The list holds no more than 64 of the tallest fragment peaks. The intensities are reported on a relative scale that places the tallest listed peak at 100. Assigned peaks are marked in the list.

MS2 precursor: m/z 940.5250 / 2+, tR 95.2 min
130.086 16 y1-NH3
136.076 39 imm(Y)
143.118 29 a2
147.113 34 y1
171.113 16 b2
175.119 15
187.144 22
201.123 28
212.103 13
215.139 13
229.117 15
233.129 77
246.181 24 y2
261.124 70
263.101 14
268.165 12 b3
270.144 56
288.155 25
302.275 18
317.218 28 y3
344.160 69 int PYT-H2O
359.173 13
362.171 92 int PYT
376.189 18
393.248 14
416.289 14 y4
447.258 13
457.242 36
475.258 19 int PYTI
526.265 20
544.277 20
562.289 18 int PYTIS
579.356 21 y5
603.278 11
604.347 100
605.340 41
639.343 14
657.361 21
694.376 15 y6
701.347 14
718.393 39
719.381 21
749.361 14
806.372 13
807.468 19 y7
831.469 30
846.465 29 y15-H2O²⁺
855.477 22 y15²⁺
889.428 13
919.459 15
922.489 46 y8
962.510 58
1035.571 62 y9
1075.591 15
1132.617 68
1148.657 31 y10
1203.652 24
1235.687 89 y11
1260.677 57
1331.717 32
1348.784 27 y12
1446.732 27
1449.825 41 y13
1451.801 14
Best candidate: AVPYTISLLDIDYVAVK - 0.99
Modified residues: none
Elemental formula: C89H142N18O26
Calculated monoisotopic mass: 1879.0343 Da
Explained intensity: 42%
Bonds covered: 15 of 16
Protein: Multifunctional pyrimidine synthesis protein (PYR1-3, D7FRF3)
Species: Ectocarpus siliculosus
Measured neutral mass: 1879.035 Da
Residues the ladder does not order: A1-V2
Probably co-isolated: SSIFDAGAGIMLNPNFVK/2 at m/z 940.98, with b3 288.155, y3 393.248, y5 604.347, y6 718.393, b9 806.372, y7 831.469, y8 962.510, y9 1075.591, y10 1132.617, y11 1203.652, y12 1260.677, y13 1331.717, y14 1446.732

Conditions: Material from Ectocarpus siliculosus was analysed. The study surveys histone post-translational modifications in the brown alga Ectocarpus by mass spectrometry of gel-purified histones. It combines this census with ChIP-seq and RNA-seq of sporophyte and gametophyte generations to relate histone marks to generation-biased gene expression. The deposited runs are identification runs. Conditions of this sample: strain: Ec32; material: histones from isolated nuclei; extract: acid-extracted histones, SDS-PAGE gel band, protease digest. Digestion: trypsin. Recorded with HCD fragmentation (instrument: Q Exactive HF-X).